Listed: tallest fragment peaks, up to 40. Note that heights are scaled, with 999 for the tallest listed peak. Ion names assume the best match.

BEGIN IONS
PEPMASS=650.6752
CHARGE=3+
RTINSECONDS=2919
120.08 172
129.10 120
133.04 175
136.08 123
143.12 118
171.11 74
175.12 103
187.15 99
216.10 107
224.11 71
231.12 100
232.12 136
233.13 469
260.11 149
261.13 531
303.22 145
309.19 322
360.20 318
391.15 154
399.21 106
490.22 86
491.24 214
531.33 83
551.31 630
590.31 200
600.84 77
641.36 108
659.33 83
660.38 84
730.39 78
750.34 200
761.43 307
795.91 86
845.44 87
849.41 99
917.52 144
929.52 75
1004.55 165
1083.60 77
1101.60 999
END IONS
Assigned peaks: 175.12 -> y1 +R | 303.22 -> y2 +K | 531.33 -> y4 +VE | 660.38 -> y5 +E | 761.43 -> y6 +T | 917.52 -> y8 +GV | 1004.55 -> y9 +S | 1101.60 -> y10 +P | 551.31 -> y10²⁺ | 600.84 -> y11²⁺ +V | 730.39 -> y13²⁺ +VC[Carbamidomethyl] | 795.91 -> y14²⁺ +M | 845.44 -> y15²⁺ +V | 261.13 -> b2 +PY | 360.20 -> b3 +V | 491.24 -> b4 +M | 590.31 -> b5 +V | 750.34 -> b6 +C[Carbamidomethyl] | 849.41 -> b7 +V | 1083.60 -> y10-H2O | 233.13 -> a2 | 231.12 -> internal VM | 232.12 -> internal VC[Carbamidomethyl]-CO | 260.11 -> internal VC[Carbamidomethyl] | 391.15 -> internal MVC[Carbamidomethyl] | 490.22 -> internal VMVC[Carbamidomethyl] | 133.04 -> immonium C(cam) | 136.08 -> immonium Y
Best hit: PYVMVC[Carbamidomethyl]VPSGVTEVEKR
Confidence: high, 99%
Error: +14.7 ppm; Matched intensity: 81%

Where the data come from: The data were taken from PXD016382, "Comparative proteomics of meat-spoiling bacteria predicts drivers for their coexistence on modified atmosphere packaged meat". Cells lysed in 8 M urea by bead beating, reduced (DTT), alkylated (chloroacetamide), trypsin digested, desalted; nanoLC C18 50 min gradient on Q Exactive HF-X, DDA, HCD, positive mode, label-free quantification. Conditions of this sample: material: bacterial cells; medium: meat simulation medium; time: exponential growth phase. Digestion: trypsin. Note that the data were acquired on Q Exactive HF-X with HCD fragmentation.